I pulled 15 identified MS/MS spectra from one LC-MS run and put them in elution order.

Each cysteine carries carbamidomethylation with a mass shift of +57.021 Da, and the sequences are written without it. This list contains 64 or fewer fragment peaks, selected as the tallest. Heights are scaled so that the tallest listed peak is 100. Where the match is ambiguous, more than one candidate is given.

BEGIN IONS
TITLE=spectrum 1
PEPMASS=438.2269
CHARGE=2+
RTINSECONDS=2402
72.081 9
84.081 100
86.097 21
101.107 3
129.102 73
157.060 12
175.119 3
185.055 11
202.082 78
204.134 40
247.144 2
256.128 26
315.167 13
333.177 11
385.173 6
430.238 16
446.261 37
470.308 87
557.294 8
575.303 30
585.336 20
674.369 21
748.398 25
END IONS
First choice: SNVEIEGK
Probability correct: 99%
Peak assignments:
84.081	Imm-K-NH3
202.082	b2
129.102	y1-H2O
204.134	y2
446.261	y4
575.303	y5
86.097	Imm-L/I
674.369	y6
315.167	y3-H2O
333.177	y3
185.055	b2-NH3
72.081	Imm-V
557.294	y5-H2O
101.107	Imm-K

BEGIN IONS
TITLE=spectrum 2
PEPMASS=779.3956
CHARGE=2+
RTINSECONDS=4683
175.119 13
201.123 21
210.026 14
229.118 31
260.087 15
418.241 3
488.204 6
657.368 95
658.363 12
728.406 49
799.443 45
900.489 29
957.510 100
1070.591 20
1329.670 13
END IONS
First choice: VESGDLGTAAPAAGSVR
Probability correct: 99%
Peak assignments:
957.510	y11
657.368	y7
728.406	y8
799.443	y9
229.118	b2
900.489	y10
201.123	a2
1070.591	y12
260.087	internal SGD
1329.670	y15
175.119	y1
488.204	b5
418.241	y4

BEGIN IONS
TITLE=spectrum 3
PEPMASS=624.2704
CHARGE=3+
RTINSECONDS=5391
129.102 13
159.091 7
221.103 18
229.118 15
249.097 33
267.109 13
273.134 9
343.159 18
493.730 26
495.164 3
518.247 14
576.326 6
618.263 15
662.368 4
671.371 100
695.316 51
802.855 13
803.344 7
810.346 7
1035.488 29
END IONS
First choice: EHMDWHPKDPEMYR
Probability correct: 90%
Peak assignments:
695.316	y5
249.097	b2-H2O
1035.488	y8
618.263	precursor-H2O^3
518.247	y8^2
802.855	y12^2
267.109	b2
159.091	Imm-W
810.346	y6
495.164	b4-H2O

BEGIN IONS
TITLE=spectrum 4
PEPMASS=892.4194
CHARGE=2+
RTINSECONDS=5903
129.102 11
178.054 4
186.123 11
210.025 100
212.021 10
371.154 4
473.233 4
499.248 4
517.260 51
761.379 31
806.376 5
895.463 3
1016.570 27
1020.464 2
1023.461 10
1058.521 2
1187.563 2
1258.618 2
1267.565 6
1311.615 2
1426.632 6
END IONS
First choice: TAGKDYQCVPFPGTDK
Probability correct: 90%
Peak assignments:
517.260	y5
761.379	y7
129.102	y1-H2O
186.123	internal GK
1023.461	b9
1426.632	y12
1267.565	b11
806.376	y14^2
371.154	internal PGTD
473.233	b5
499.248	y5-H2O
1020.464	y9
1311.615	y11

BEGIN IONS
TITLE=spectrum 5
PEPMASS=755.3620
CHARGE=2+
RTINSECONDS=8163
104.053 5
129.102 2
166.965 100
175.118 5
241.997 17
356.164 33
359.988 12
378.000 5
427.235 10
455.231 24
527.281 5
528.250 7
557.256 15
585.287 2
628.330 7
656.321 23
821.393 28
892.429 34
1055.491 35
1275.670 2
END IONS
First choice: (pyro)-QLMVYAGESNMKR
Probability correct: 90%
Peak assignments:
1055.491	y9
892.429	y8
356.164	b3
821.393	y7
455.231	b4
427.235	a4
528.250	y9^2
175.118	y1
104.053	Imm-M

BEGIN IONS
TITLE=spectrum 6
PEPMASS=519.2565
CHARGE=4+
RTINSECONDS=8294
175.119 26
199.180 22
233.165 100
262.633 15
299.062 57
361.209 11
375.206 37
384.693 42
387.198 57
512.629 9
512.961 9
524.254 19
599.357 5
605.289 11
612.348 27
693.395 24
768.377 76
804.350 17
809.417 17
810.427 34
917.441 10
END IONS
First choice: FIGMGEKTEALEPFHPDR
Probability correct: 90%
Peak assignments:
233.165	a2
768.377	y6
387.198	y3
384.693	y6^2
175.119	y1
524.254	y4
262.633	y4^2
605.289	y16^3

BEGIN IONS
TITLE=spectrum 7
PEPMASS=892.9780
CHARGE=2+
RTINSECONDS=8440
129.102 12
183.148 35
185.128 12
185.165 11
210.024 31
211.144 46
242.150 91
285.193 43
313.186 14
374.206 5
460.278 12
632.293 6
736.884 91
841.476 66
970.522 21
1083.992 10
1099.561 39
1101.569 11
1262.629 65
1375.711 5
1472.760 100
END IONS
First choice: LAGAPLYEEPNAVAIEK
Probability correct: 99%
Peak assignments:
1472.760	y13
242.150	b3
736.884	y13^2
841.476	y8
1262.629	y11
211.144	internal PL
285.193	a4
1099.561	y10
183.148	internal PL-CO
970.522	y9
313.186	b4
129.102	y1-H2O
185.128	b2
460.278	y4
632.293	internal PLYEE
374.206	internal PLY
1375.711	y12

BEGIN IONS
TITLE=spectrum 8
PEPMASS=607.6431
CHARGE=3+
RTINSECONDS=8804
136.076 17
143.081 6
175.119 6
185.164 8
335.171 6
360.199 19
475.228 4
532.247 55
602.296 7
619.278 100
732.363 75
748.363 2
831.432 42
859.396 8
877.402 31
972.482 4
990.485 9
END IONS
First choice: AAGYGTVQEIVISGDNAR
Probability correct: 99%
Peak assignments:
619.278	y6
732.363	y7
532.247	y5
831.432	y8
877.402	b9
360.199	y3
136.076	Imm-Y
990.485	b10
859.396	b9-H2O
602.296	b7-H2O
143.081	b2
175.119	y1
972.482	b10-H2O
475.228	y4
748.363	b8

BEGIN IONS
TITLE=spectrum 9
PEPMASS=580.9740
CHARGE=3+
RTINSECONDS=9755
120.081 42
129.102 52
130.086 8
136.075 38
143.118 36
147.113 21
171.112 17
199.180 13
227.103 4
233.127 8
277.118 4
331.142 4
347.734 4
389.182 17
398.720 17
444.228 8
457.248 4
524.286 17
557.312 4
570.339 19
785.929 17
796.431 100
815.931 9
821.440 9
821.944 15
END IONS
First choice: LLGCIPYQPELNAPR
Probability correct: 90%
Peak assignments:
796.431	y7
136.075	Imm-Y
143.118	internal LG-CO
570.339	y5
171.112	internal LG
398.720	y7^2
389.182	internal PYQ
199.180	a2
444.228	b4
557.312	b5
331.142	internal LGC
457.248	y4
227.103	internal PE

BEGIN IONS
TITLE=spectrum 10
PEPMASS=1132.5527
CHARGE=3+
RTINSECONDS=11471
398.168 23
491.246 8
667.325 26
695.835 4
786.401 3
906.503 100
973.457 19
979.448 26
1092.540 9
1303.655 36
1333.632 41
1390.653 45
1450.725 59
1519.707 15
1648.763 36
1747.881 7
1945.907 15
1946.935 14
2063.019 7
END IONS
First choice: SRFTLSTLPANDFPTVEEGPGSLTCNLEQSK
Probability correct: 90%
Peak assignments:
906.503	b8
1450.725	b13
1390.653	y13
1333.632	y12
1303.655	b12
1648.763	y15
979.448	y8
667.325	y12^2
398.168	internal PAND
973.457	y18^2
1519.707	y14
1945.907	y18
1092.540	y9
491.246	y4
1747.881	b16
2063.019	b19
695.835	y13^2

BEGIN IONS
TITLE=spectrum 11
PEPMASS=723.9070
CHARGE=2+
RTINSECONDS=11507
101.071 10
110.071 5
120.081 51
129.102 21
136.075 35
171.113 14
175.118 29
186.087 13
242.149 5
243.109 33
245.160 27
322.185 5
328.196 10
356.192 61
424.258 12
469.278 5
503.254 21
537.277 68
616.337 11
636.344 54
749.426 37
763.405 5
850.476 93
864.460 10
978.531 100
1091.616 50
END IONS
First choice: LGGQLQTLVSQFR
Probability correct: 99%
Peak assignments:
978.531	y8
850.476	y7
537.277	y4
356.192	b4
636.344	y5
120.081	Imm-F
1091.616	y9
749.426	y6
243.109	internal GGQ
175.118	y1
171.113	b2
186.087	internal GQ
101.071	Imm-Q
328.196	a4
322.185	y2
469.278	b5
242.149	internal QL

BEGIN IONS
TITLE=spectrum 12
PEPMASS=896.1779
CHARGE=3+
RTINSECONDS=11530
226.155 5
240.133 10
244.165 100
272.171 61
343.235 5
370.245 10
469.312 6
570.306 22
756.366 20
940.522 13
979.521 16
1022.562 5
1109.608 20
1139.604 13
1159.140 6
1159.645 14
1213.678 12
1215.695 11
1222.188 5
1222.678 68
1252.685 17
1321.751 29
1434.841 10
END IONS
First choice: KQIVADLDAQGLLVSIDDHALKVPK
Probability correct: 90%
Peak assignments:
244.165	y2
1222.678	y11
1321.751	y12
570.306	b11^2
1109.608	y21^2
1252.685	b12
1159.645	y22^2 13C
1139.604	b11
1213.678	b23-NH3^2
1215.695	y23^2
370.245	b3
1434.841	y13
240.133	b2-NH3
1159.140	y22^2
469.312	b4
1022.562	y9
226.155	b4-H2O^2
343.235	y3
1222.188	b23^2

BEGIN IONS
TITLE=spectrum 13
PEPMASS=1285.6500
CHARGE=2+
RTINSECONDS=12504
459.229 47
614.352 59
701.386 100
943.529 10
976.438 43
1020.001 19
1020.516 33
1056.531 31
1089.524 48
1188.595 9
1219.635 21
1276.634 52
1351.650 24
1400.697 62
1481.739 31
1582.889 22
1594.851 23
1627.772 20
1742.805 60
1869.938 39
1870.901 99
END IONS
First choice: VLMDLKKDFEYVICDSPAGIEK
Probability correct: 90%
Peak assignments:
701.386	y7
1870.901	y16
1742.805	y15
614.352	y6
1276.634	precursor-H2O^2
1089.524	y10
459.229	b4
976.438	y9
1869.938	b15
1056.531	y18^2
1351.650	y12
1594.851	b13
1219.635	b10
1627.772	y14
943.529	b8
1188.595	y11

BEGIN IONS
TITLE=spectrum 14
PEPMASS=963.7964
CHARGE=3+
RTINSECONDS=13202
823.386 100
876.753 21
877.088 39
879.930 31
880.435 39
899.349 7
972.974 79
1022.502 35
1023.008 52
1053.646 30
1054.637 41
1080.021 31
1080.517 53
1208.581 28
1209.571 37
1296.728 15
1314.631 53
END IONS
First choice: FNPDGSLDVWLPNQAPDMFRDDIAR
Probability correct: 90%
Peak assignments:
823.386	y14^2
972.974	y16^2
1314.631	y23^2
1080.517	y18^2 13C
1023.008	y17^2 13C
880.435	y15^2 13C
877.088	y23^3 13C
1022.502	y17^2
879.930	y15^2
1080.021	y18^2
1208.581	y21^2
876.753	y23^3

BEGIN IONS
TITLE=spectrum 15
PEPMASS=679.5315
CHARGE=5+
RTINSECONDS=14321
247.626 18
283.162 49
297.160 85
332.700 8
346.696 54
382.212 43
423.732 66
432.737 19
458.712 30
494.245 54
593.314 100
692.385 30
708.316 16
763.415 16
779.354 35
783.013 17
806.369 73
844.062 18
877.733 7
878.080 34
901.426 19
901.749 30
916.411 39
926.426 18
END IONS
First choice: ARHEVVATLADIEHSLFDEGSTVHALMCER
Probability correct: 90%
Peak assignments:
593.314	b5
297.160	b5^2
806.369	y21^3
423.732	b8-H2O^2
494.245	b4
346.696	b6^2
382.212	b7^2
916.411	y7
779.354	y6
458.712	y7^2
692.385	b6
432.737	b8^2
901.426	y24^3
926.426	y16^2
844.062	y22^3
247.626	b4^2
708.316	y5
763.415	b7
877.733	y23^3

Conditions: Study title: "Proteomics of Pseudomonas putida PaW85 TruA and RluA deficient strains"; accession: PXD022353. Species: Pseudomonas putida KT2440. Recorded for this sample: strain: PaW85 (KT2440 isogenic); material: whole cells; genotype: truA deletion; medium: M9 glucose + casamino acids; time: mid-log phase. The proteins underwent trypsin digestion. The measurements were made on LTQ Orbitrap XL.